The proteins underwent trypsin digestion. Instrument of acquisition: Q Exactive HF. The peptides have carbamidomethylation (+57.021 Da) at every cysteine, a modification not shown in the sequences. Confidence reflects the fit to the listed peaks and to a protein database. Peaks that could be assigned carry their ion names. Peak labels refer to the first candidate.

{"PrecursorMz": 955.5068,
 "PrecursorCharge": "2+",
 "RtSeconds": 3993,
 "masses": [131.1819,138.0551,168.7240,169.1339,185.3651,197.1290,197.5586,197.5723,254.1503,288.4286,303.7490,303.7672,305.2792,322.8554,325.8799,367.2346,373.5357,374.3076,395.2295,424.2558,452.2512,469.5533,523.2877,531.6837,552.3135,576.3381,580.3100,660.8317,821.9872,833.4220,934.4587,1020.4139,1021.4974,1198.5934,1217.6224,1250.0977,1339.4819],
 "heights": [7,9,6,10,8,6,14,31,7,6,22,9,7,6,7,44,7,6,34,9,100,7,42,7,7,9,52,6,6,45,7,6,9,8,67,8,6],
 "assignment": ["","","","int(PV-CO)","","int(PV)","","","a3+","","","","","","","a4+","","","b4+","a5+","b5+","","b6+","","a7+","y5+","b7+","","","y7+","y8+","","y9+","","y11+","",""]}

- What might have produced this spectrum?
  [-17.0265]-QAVLGAGLPVSTPCTTINK
ID confidence: confident, 99%

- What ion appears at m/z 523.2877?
  The identity of the m/z 523.2877 peak is b6+: the first 6 residues (QAVLGA), charge 1+.

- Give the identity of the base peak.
  That peak, m/z 452.2512, is b5+: the first 5 residues (QAVLG), charge 1+.